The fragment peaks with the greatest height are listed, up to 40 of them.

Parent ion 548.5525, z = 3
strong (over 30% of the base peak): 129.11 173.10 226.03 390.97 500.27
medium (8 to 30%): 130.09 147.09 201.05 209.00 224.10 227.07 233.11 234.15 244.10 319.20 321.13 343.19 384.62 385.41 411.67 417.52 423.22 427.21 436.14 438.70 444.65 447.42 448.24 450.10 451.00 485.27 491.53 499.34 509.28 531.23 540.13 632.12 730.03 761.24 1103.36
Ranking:
  AENKVENES[Phospho]DEGDK (0.99)
Modified residues: phosphorylation on S9; Theoretical neutral mass: 1642.6360 Da; Precursor error: -0.2 ppm; Intensity explained: 24%; Cleavages seen: 5 of 13; Protein: SWI/SNF complex subunit SMARCC1 (Smarcc1, P97496); Residues whose order the peaks leave open: A1-E2, N3-E8, S9-D10, G12-D13
Assigned peaks: 147.09 = y1 +K | 319.20 = y3 +GD | 448.24 = y4 +E | 730.03 = y6 +S[Phospho]D | 201.05 = b2 +AE | 129.11 = y1-18 | 244.10 = y2-18 | 632.12 = y6-98 | 761.24 = y7-98 | 1103.36 = y10-98 | 173.10 = a2

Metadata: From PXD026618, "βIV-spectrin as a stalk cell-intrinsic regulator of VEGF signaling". The sample comes from Mus musculus. Sample conditions: material: endothelial cells; extract: phosphopeptide enrichment, TiO2. MS instrument: Orbitrap Fusion Lumos. Fragment tolerance: 0.5 m/z.